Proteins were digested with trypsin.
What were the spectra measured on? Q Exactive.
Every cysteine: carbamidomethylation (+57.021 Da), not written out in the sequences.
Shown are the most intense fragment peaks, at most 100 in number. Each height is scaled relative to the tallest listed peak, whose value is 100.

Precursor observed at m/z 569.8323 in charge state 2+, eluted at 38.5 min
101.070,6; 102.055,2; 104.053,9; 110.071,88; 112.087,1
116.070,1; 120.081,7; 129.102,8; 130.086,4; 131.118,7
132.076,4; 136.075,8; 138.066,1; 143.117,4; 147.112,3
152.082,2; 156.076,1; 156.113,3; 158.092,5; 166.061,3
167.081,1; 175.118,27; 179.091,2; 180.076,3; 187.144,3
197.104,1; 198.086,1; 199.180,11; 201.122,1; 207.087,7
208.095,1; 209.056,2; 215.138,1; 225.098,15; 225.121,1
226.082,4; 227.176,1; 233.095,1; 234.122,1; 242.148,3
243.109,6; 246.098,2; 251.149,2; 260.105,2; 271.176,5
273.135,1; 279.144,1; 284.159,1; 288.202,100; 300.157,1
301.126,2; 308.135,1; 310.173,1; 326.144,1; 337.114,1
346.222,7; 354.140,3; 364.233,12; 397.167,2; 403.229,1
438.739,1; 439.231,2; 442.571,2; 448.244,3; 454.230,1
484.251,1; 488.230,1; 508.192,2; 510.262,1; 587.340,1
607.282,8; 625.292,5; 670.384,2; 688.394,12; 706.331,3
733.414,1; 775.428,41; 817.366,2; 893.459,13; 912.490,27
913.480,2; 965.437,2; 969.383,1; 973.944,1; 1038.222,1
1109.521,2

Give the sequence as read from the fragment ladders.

The precursor has m/z 569.8323 and charge 2+, which gives a neutral mass of 1137.650 Da.

y ladder, read from the C-terminal end, beginning with water plus a proton (19.018):
y1 175.118: +156.100 = R
y2 288.202: +113.084 = L/I
y3 403.229: +115.027 = D
y? 688.394: +285.165 = a mass that would fit V + W
y? 775.428: +87.034 = S
y? 912.490: +137.062 = H
What remains between the final y ion and the whole peptide (MH+)? 226.17 = maybe L/I + L/I

From a start of one proton (1.007), the b ions read from the N-terminal end:
b2 227.176: +226.169 = maybe L/I + L/I
b3 364.233: +137.057 = H

These singly charged ions give only part of the sequence: <gap 226.169>HS<gap 285.165>DLR. L is written for L/I.

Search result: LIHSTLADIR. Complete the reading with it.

LI accounts for the 226.169 gap (calc. 226.168).
TLA accounts for the 285.165 gap (calc. 285.169).
Whole peptide: calculated 1137.651 Da, measured 1137.650.

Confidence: 0.99
Ion assignments: 175.12 [y(1)+]; 288.20 [y(2)+]; 403.23 [y(3)+]; 688.39 [y(6)+]; 775.43 [y(7)+]; 912.49 [y(8)+]; 227.18 [b(2)+]; 364.23 [b(3)+]; 158.09 [y(1)-NH3+]; 271.18 [y(2)-NH3+]; 670.38 [y(6)-H2O+]; 346.22 [b(3)-H2O+]; 199.18 [a(2)+]; 187.14 [internal TL-CO]; 197.10 [internal HS-CO]; 207.09 [internal HS-H2O]; 215.14 [internal TL]; 225.10 [internal HS]; 251.15 [internal IH]; 300.16 [internal LAD]; 308.14 [internal HST-H2O]; 326.14 [internal HST]; 439.23 [internal IHST]; 110.07 [H immonium]; 112.09 [R-NH3 immonium]